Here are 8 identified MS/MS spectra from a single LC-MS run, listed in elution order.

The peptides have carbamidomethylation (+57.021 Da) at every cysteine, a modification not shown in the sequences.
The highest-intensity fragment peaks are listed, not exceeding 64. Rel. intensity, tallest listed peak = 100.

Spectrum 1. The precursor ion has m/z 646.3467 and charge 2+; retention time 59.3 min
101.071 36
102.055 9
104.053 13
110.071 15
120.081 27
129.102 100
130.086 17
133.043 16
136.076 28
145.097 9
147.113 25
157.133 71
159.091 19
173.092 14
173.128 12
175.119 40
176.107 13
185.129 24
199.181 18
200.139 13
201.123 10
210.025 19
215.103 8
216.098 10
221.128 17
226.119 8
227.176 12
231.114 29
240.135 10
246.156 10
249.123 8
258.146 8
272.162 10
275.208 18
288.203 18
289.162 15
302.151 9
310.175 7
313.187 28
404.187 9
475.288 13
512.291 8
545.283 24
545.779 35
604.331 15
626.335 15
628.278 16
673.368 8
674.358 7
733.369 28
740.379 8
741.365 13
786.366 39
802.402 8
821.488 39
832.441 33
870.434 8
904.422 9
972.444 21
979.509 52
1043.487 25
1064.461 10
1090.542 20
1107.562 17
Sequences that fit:
  AIQFVEEAEKK | 0.99
Peak assignments:
ion	m/z
y1-H2O	129.10
a2	157.13
y8	979.51
Q immonium	101.07
y9-NH3++	545.78
y7	832.44
y6	733.37
b3	313.19
F immonium	120.08
y1	147.11
b2	185.13
y9-H2O++	545.28
y9-NH3	1090.54
y2	275.21
y9	1107.56
y1-NH3	130.09
y5	604.33
y4	475.29
E immonium	102.06
b8-H2O	870.43

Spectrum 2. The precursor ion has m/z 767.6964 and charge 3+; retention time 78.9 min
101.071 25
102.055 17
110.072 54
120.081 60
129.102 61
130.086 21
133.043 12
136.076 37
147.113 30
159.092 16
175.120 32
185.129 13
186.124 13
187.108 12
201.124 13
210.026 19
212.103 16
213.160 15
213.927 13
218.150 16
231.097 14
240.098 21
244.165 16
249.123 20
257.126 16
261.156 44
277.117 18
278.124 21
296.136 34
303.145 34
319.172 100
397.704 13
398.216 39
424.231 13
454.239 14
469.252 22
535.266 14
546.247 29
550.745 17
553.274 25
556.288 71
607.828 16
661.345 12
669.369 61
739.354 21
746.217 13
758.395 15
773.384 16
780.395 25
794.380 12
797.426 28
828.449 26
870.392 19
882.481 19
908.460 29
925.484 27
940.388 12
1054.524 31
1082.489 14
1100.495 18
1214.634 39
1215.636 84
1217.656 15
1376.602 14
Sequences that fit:
  ASHKEWMTEFEQQISAHNK | 0.99
Peak assignments:
ion	m/z
y5	556.29
y1-H2O	129.10
y6	669.37
F immonium	120.08
H immonium	110.07
y2	261.16
y3	398.22
b3	296.14
y9	1054.52
y1	147.11
y8-NH3	908.46
y7	797.43
y8	925.48
Q immonium	101.07
y7-NH3	780.40
b5	553.27
y4	469.25
b3-H2O	278.12
b6	739.35
y1-NH3	130.09
int. EF-CO	249.12
b7	870.39
b9	1100.50
int. EF	277.12
E immonium	102.06
b9++	550.75
int. QQ	257.13
W immonium	159.09
int. TE	231.10
b11	1376.60
b5-H2O	535.27
y8-H2O++	454.24
int. IS	201.12
b4	424.23

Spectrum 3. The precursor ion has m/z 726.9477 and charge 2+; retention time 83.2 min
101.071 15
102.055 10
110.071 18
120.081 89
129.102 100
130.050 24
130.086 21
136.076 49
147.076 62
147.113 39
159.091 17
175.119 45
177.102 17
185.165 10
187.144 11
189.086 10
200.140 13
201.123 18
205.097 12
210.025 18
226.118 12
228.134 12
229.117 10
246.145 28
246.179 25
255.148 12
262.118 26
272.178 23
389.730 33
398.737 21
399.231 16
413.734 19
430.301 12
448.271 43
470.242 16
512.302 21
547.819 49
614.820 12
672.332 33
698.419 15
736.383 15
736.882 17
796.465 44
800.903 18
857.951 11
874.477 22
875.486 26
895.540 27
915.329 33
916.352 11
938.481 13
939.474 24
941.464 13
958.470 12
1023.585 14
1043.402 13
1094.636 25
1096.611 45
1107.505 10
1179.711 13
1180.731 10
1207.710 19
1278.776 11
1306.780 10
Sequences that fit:
  RVAISPTAVQALVK | 0.90
Peak assignments:
ion	m/z
y1-H2O	129.10
b11++	547.82
b8	796.47
b9++	448.27
y1	147.11
b8-H2O++	389.73
b9	895.54
y2	246.18
b11	1094.64
y1-NH3	130.09
b8++	398.74
b10++	512.30
b12	1207.71
Q immonium	101.07
b10	1023.59
y12-H2O	1179.71
y4	430.30
y13-H2O	1278.78
b13	1306.78

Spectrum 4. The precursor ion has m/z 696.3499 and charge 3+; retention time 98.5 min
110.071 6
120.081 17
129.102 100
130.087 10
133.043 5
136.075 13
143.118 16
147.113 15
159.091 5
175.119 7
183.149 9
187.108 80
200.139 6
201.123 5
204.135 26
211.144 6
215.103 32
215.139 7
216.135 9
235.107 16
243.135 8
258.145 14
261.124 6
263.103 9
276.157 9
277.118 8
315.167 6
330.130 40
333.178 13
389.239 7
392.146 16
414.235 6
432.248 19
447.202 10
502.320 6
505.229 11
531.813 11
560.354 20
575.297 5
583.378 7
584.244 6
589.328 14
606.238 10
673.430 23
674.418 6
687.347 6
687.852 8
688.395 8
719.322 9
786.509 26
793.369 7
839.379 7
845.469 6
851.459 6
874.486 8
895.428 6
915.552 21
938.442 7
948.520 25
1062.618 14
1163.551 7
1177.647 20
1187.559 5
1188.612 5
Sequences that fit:
  GLKDTYDMSKPYWLIEK | 0.90
Peak assignments:
ion	m/z
y1-H2O	129.10
y7	948.52
a2	143.12
y1	147.11
b5++	258.15
Y immonium	136.08
y1-NH3	130.09
y2	276.16
y5	688.40
y3	389.24
b7	793.37
y4	502.32
b4	414.24
y6	851.46
W immonium	159.09
Further peaks fit a co-eluting peptide: DVDFELIKVEGK, charge 2, m/z 696.38; its peaks: y2 204.14, b2 215.10, b3 330.13, y3 333.18, y4 432.25, b5 606.24, b6 719.32, y7 786.51, y8 915.55, y9 1062.62, y10 1177.65, b10 1188.61

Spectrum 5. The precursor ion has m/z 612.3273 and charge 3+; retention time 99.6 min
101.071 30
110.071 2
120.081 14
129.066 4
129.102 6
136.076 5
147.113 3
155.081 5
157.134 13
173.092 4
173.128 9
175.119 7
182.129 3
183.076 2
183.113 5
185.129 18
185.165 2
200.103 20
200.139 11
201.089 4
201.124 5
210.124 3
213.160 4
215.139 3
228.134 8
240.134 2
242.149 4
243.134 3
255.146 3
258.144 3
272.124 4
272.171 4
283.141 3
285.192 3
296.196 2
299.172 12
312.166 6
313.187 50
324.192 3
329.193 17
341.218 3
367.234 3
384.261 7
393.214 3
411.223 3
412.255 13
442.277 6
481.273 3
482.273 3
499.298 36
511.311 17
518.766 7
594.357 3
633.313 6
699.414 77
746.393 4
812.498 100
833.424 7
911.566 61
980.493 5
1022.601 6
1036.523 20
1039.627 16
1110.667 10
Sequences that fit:
  LQKPMGTVFSLDEIEK | 0.90
Peak assignments:
ion	m/z
Q immonium	101.07
F immonium	120.08
y7	833.42
y5	633.31
y1-H2O	129.10
y8	980.49
y6	746.39
b2	242.15
y1	147.11
y2-H2O	258.14

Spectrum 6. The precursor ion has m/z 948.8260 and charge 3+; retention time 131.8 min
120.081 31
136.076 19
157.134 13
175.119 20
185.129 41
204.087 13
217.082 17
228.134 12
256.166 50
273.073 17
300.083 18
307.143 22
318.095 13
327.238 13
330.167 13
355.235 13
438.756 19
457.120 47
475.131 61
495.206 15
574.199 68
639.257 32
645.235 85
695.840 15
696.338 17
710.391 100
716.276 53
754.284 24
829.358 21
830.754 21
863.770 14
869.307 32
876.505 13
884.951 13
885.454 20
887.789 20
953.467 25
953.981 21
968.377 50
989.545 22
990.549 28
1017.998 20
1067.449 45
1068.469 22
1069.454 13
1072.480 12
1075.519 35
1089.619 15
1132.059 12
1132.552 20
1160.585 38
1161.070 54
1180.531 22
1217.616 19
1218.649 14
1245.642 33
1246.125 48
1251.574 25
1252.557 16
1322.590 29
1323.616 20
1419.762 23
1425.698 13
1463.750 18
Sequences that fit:
  LAAVGLGIDEHSFDPIFADRPVTTFR | 0.90
Peak assignments:
ion	m/z
y12++	710.39
b3	256.17
b2	185.13
y20++	1160.59
y18++	1075.52
F immonium	120.08
y12	1419.76
y19++ isotope	1132.55
y15++ isotope	885.45
y1	175.12
y17++	1018.00
y7++	438.76
y23+++	863.77
y7	876.51
a2	157.13
a4	327.24
y15++	884.95
b14	1425.70
b4	355.24
y19++	1132.06
int. AVG	228.13

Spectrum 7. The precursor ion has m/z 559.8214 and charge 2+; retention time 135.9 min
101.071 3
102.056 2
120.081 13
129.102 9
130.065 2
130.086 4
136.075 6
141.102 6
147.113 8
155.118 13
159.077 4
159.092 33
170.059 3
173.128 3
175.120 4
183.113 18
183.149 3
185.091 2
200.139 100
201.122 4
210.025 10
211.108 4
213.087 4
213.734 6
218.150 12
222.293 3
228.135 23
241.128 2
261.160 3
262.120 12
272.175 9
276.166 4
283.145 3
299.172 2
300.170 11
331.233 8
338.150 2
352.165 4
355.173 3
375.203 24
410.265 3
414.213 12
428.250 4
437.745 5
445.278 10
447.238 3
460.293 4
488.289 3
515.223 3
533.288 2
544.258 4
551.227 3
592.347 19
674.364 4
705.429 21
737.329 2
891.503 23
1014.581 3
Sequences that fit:
  NLWLFNIAK | 0.99
Peak assignments:
ion	m/z
a2	200.14
W immonium	159.09
int. LFN	375.20
y7	891.50
b2	228.14
y6	705.43
y5	592.35
F immonium	120.08
y2	218.15
b3	414.21
int. FN	262.12
int. LW	300.17
y4	445.28
y1-H2O	129.10
int. LW-CO	272.18
y1	147.11
y3	331.23
y7-NH3++	437.75
b5	674.36
y1-NH3	130.09
y2-NH3	201.12
b2-NH3	211.11
y4-NH3	428.25
int. WLF	447.24
int. LFNI	488.29
int. LF	261.16
int. NIA	299.17

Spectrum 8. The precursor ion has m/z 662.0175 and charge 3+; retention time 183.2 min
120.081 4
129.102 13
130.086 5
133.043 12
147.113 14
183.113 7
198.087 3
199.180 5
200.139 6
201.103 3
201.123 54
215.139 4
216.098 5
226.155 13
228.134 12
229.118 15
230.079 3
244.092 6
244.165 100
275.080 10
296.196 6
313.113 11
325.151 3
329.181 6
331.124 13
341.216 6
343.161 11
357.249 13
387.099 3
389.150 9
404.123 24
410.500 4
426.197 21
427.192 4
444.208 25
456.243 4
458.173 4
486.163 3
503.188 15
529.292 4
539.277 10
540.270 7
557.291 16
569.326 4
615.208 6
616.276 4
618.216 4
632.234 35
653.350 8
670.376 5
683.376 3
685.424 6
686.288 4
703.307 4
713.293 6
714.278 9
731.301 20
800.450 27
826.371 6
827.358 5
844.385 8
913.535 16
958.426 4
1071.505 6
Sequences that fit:
  DICNEVLNLLDNTLIPK | 0.99
Peak assignments:
ion	m/z
y2	244.17
a2	201.12
b5	632.23
y7	800.45
int. LDNT	444.21
int. CNE	404.12
b6	731.30
y8	913.54
b4	503.19
b2	229.12
y1	147.11
int. DNT	331.12
y3	357.25
y2-H2O	226.16
y1-H2O	129.10
int. LN	228.13
C(cam) immonium	133.04
int. DNT-H2O	313.11
int. NEV	343.16
int. CN	275.08
b3	389.15
b6-NH3	714.28
b7	844.39
int. LN-CO	200.14
int. NE	244.09
b7-H2O	826.37
b6-H2O	713.29
int. NTL	329.18
int. LNL	341.22
y6	685.42
b9	1071.51
b5-NH3	615.21
int. NT	216.10
b7-NH3	827.36
y1-NH3	130.09
b8	958.43
int. NEVL	456.24
a6	703.31
int. TL	215.14
b4-NH3	486.16
int. NT-H2O	198.09
int. NEV-H2O	325.15
int. DN	230.08

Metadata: This one is from Dreissena rostriformis bugensis. Sample details: material: digestive gland. Digestion was done with trypsin. Spectra from Q Exactive HF-X.